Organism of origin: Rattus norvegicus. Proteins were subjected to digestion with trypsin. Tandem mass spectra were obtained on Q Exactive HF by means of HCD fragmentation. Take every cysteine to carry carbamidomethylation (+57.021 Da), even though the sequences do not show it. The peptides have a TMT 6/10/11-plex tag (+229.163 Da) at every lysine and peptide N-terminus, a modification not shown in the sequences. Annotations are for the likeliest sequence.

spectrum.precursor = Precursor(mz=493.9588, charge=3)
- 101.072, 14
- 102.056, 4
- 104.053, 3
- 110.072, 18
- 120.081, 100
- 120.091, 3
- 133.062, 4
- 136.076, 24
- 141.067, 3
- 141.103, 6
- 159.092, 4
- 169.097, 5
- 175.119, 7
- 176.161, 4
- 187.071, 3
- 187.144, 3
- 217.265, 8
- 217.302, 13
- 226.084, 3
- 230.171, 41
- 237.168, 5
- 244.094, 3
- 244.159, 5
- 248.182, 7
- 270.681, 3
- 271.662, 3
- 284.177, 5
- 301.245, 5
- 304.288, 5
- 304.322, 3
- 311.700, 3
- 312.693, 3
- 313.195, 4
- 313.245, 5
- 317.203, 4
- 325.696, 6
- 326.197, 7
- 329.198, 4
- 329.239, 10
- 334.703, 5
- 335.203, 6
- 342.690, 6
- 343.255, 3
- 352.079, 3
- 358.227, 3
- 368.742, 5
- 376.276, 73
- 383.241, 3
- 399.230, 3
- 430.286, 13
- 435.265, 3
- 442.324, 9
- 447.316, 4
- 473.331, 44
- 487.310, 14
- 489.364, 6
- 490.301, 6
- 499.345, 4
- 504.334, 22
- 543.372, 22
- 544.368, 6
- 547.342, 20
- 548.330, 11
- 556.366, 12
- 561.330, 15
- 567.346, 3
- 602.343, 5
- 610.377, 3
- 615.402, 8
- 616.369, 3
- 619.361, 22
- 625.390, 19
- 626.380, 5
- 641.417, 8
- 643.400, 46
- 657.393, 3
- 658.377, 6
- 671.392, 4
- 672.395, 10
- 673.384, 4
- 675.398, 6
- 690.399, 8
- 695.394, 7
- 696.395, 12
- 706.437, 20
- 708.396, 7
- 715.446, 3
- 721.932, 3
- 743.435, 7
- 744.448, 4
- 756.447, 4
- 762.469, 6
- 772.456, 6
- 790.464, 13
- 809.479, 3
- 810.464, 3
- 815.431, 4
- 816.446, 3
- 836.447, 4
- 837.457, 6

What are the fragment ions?
101.072 (imm Q); 120.081 (imm F); 187.071 (AD internal); 230.171 (intact tag); 244.094 (DQ internal); 244.159 (y2-NH3++); 301.245 (a1); 329.239 (b1); 376.276 (y1); 442.324 (b2); 487.310 (y2-NH3); 499.345 (b3); 504.334 (y2); 556.366 (b4); 615.402 (a5); 619.361 (y3); 625.390 (b5-H2O); 643.400 (b5); 672.395 (y4-H2O); 690.399 (y4); 762.469 (a6); 772.456 (b6-H2O); 790.464 (b6)

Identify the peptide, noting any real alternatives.
VLGGSFADQK
Confidence in the match: very strong